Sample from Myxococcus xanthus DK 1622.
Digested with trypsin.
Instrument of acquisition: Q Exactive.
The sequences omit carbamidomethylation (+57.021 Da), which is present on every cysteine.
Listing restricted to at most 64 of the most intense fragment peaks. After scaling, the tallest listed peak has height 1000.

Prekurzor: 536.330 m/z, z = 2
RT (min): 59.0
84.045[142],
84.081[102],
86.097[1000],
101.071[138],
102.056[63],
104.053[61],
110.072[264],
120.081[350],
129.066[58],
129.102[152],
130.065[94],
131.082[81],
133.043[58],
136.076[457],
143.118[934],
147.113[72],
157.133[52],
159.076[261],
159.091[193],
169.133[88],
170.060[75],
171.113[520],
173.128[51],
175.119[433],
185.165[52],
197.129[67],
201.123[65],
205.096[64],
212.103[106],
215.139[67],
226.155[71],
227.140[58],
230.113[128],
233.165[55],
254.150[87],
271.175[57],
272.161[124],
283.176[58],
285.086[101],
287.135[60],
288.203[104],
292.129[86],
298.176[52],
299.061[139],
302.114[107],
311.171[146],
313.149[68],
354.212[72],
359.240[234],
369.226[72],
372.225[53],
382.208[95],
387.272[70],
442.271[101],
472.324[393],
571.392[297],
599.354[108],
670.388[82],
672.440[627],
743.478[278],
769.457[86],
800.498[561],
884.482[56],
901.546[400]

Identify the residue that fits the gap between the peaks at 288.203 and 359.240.
The spacing of 71.037 matches alanine (A), whose residue mass is 71.037.

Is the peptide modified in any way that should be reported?
Nope.

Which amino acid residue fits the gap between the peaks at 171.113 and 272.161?
Observed difference: 101.048. Matching residue: threonine (T). Residue mass: 101.048.

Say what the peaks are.
- 175.119: y1
- 288.203: y2
- 359.240: y3
- 472.324: y4
- 571.392: y5
- 672.440: y6
- 743.478: y7
- 800.498: y8
- 901.546: y9
- 171.113: b2
- 272.161: b3
- 271.175: y2-NH3
- 442.271: y9-H2O 2+
- 254.150: b3-H2O
- 311.171: b4-H2O
- 382.208: b5-H2O
- 143.118: a2
- 101.071: int GA-CO
- 129.066: int GA
- 131.082: int TG-CO
- 159.076: int TG
- 173.128: int TV-CO
- 197.129: int LT-H2O
- 201.123: int TV
- 212.103: int TGA-H2O
- 215.139: int LT
- 230.113: int TGA
- 86.097: Imm-L/I

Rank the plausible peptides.
GLTGATVLAIR
Match confidence: firm, 99%